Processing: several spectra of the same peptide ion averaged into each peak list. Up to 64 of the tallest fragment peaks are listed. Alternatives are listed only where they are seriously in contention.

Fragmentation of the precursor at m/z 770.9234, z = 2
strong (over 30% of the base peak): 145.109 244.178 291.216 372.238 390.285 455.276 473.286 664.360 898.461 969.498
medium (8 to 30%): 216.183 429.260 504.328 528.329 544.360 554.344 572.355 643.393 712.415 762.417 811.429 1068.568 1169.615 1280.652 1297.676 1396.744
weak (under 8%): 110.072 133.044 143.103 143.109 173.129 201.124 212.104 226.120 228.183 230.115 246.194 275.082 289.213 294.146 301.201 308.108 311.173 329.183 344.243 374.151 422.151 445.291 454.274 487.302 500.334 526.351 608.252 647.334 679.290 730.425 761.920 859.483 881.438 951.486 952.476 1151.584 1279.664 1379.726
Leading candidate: [iTRAQ4plex]-VQTVASFC[Carbamidomethyl]NVK[iTRAQ4plex] - 99%
Modified residues: an iTRAQ 4-plex tag on the N-terminus, carbamidomethylation on C8 and an iTRAQ 4-plex tag on K11
Molecular formula: C62[13C]6H113N17[15N]2O19S
Intensity explained: 89%
Bonds covered: 10 of 10
Order not shown by the fragments: none
Labelled peaks: imm(C(cam)) (133.044), cleaved tag (145.109), internal TV-CO (173.129), internal TV (201.124), internal QT-H2O (212.104), a1 (216.183), internal QT (230.115), b1 (244.178), internal C[Carbamidomethyl]N (275.082), y1 (291.216), internal FC[Carbamidomethyl] (308.108), internal QTV-H2O (311.173), internal QTV (329.183), a2 (344.243), b2 (372.238), internal C[Carbamidomethyl]NV (374.151), y2 (390.285), internal FC[Carbamidomethyl]N (422.151), a3 (445.291), b3-H2O (455.276), b3 (473.286), y3-NH3 (487.302), y3 (504.328), a4 (544.360), b4-H2O (554.344), b4 (572.355), b5 (643.393), y4-NH3 (647.334), y4 (664.360), b6-H2O (712.415), b6 (730.425), prec-H2O 2+ (761.920), prec-NH3 2+ (762.417), y5 (811.429), b7-H2O (859.483), y6-NH3 (881.438), y6 (898.461), y7-H2O (951.486), y7-NH3 (952.476), y7 (969.498), y8 (1068.568), y9 (1169.615), y10-H2O (1279.664), y10-NH3 (1280.652), y10 (1297.676)

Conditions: This sample is of Plasmodium falciparum origin. The spectra were recorded with HCD fragmentation.